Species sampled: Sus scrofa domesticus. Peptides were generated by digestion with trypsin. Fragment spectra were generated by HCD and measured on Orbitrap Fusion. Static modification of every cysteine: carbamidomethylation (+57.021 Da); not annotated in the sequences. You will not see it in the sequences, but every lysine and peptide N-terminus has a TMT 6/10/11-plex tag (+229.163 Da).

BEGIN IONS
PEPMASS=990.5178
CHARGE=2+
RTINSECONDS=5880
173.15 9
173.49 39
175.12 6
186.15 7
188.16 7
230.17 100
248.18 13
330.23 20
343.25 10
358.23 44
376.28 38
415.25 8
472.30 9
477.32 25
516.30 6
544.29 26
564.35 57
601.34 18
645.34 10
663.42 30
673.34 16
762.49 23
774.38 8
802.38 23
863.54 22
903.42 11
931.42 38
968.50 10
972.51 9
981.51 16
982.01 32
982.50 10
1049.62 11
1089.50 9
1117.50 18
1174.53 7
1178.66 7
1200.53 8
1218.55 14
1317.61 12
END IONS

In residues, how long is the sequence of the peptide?
The peptide has 13 residues.

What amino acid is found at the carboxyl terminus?
That is lysine (K).

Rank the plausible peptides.
QGEEEEWTVVSTK - near certain

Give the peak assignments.
230.17 intact tag
330.23 a1
358.23 b1
376.28 y1
415.25 b2
477.32 y2
516.30 a3
544.29 b3
564.35 y3
645.34 a4
663.42 y4
673.34 b4
762.49 y5
774.38 a5
802.38 b5
863.54 y6
903.42 a6
931.42 b6
981.51 precursor-18^2
982.01 precursor-17^2
1049.62 y7
1089.50 a7
1117.50 b7
1178.66 y8
1200.53 b8-18
1218.55 b8
1317.61 b9

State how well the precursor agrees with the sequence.
Calculation gives m/z 990.5199, hence an error of -2.2 ppm.

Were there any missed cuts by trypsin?
Zero missed sites.